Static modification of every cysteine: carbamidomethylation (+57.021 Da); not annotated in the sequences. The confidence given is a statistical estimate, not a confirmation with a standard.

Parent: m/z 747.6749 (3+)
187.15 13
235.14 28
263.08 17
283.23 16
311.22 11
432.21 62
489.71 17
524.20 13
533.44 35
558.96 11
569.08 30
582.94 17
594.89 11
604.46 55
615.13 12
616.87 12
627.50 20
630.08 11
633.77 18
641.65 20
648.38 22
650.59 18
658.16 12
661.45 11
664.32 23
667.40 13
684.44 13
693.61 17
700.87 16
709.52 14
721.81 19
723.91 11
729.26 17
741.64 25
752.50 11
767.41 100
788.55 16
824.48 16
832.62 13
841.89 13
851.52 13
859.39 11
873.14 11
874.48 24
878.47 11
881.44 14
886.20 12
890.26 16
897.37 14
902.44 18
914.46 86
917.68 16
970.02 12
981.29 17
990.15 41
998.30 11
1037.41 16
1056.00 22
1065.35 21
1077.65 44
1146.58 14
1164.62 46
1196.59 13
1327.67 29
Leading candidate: MMFNKGDGPWYFYATPSTK
How sure: secure, 99%
Mods: none
Calculated monoisotopic mass: 2240.0071 Da
Error: -1.9 ppm
Intensity explained: 49%
Cleavages seen: 11 of 18
Organism: Pogona vitticeps
Residues whose order the peaks leave open: F3-N4, K5-D7, P16-K19
Explained peaks: {"235.14": "a2+", "432.21": "y4+", "489.71": "b9++", "524.20": "b4+", "533.44": "y5+", "582.94": "b10++", "604.46": "y6+", "664.32": "b11++", "709.52": "y12++ or b6+", "767.41": "y7+", "824.48": "b7+", "859.39": "y15++", "881.44": "b8+", "914.46": "y8+", "990.15": "y17++", "1077.65": "y9+", "1146.58": "b10-H2O+", "1164.62": "b10+", "1327.67": "b11+"}

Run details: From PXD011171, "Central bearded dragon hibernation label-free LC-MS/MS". organism=Pogona vitticeps. Proteins were digested with trypsin. The instrument used was Orbitrap Fusion Lumos. Low-resolution MS/MS; allow 0.5 m/z on fragment masses.